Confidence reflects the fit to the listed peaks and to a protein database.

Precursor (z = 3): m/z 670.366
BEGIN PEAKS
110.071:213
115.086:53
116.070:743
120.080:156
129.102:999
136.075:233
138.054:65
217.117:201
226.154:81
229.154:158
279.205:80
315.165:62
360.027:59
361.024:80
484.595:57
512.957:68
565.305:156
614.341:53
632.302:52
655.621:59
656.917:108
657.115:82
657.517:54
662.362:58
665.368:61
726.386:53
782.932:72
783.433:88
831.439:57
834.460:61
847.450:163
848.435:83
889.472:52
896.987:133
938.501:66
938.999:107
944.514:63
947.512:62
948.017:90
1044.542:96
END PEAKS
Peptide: [Gln->pyro-Glu]-QTKQYKALKNHQLEVTP (0.99)
Modifications: cyclisation to pyroglutamate on the N-terminus; Chemical formula: C90H145N25O27; Theoretical neutral mass: 2008.0742 Da; Share of listed intensity explained: 47%; Cleavages seen: 9 of 16; Order not fixed by the main ion series: Q1-Y5, K6-A7, K9-H11
Fragment ions:
110.071 → immonium H
116.070 → y1
136.075 → immonium Y
217.117 → y2
632.302 → b5
662.362 → b11++
726.386 → b12++
782.932 → b13++
783.433 → b13++ M+1
831.439 → b7
847.450 → b14++
896.987 → b15++
938.501 → b16-H2O++
938.999 → b16-NH3++
944.514 → b8
947.512 → b16++
948.017 → b16++ M+1

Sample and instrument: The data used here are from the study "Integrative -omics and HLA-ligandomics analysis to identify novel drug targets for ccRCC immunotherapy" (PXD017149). Origin (species): Homo sapiens. Sample details: material: tumor tissue; clinical group: clear cell renal cell carcinoma; extract: HLA class II peptides (Tü39 and L243 immunoprecipitation). These peptides were analyzed without prior protease digestion. Tandem mass spectra were obtained on LTQ Orbitrap by means of HCD fragmentation.